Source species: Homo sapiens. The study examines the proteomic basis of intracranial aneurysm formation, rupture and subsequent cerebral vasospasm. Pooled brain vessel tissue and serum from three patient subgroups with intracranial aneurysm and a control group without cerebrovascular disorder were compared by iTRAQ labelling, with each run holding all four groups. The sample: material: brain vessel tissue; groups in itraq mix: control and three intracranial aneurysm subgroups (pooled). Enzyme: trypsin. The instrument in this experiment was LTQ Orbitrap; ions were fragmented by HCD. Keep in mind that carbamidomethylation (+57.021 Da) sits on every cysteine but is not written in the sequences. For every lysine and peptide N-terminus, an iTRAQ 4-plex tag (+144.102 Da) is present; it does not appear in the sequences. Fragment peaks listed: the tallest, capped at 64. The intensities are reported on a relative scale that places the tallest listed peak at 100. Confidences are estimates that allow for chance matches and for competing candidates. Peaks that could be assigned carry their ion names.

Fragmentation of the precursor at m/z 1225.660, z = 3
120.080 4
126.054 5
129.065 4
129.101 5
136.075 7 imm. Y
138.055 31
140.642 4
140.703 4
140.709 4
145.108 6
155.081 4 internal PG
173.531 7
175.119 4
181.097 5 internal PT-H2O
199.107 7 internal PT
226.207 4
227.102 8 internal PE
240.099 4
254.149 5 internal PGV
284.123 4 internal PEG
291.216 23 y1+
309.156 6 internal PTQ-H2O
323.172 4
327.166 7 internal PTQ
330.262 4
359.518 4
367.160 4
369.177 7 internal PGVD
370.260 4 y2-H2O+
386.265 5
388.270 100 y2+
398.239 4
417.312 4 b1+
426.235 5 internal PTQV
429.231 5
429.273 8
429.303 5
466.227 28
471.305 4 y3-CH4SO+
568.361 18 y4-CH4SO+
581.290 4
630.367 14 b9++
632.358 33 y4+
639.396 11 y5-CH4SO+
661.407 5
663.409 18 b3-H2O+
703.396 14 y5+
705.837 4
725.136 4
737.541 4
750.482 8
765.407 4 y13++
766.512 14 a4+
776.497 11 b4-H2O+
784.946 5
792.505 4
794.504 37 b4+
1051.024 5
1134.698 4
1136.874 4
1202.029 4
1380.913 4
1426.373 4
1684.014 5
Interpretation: KYTLPPGVDPTQVSSSLSPEGTLTVEAPM[Oxidation]PK 0.90
PTMs: oxidation on M29; Formula: C155[13C]9H268N37[15N]3O52S; Theoretical neutral mass: 3673.9490 Da; Bonds covered: 8 of 30; Source protein: Heat shock protein beta-1 (HSPB1, P04792); Species: Homo sapiens; Residues whose order the peaks leave open: Y2-L4, P5-D9, P10-S18, P19-E26, P28-M29